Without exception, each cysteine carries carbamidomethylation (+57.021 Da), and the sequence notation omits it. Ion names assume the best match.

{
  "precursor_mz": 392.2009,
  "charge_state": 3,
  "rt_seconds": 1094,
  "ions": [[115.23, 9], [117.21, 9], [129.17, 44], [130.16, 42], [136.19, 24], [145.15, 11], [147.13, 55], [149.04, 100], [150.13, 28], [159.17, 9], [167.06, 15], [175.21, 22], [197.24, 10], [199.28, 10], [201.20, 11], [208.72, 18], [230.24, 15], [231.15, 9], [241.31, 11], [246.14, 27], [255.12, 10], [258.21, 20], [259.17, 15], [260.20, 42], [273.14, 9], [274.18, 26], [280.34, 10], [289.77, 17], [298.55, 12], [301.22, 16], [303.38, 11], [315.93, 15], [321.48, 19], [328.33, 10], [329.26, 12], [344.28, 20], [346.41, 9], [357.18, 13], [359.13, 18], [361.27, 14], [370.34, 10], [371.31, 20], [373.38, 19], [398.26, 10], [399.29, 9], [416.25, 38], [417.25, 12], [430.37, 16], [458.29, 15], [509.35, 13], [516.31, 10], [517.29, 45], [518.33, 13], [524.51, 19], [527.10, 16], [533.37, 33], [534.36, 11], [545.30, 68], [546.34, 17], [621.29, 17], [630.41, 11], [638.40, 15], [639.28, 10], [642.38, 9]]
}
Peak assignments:
mz,ion
147.13,y1
260.20,y2
373.38,y3
533.37,y4
630.41,y5
315.93,y5++
145.15,b2
301.22,b3
416.25,b4
545.30,b5
642.38,b6
458.29,b8++
129.17,y1-H2O
398.26,b4-H2O
273.14,b5++ or a3
417.25,b4 iso1
534.36,y4 iso1
546.34,b5 iso1
Assignment: SGRDEPCLLK (confidence 0.99)
Modifications: only the fixed ones; Formula: C48H83N15O17S; Monoisotopic mass: 1173.5812 Da; Mass error: -0.3 ppm; Matched intensity: 35%; Bonds covered: 8 of 9; Organism: Homo sapiens; Precursor neutral mass: 1173.581 Da; Order not shown by the fragments: S1-G2

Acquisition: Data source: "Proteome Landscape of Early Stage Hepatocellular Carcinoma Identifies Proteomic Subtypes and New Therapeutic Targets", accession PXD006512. The sample originates from Homo sapiens. Enzyme used for proteolysis: trypsin. Acquired on Orbitrap Fusion with HCD. Expect fragment mass errors of up to 0.5 m/z.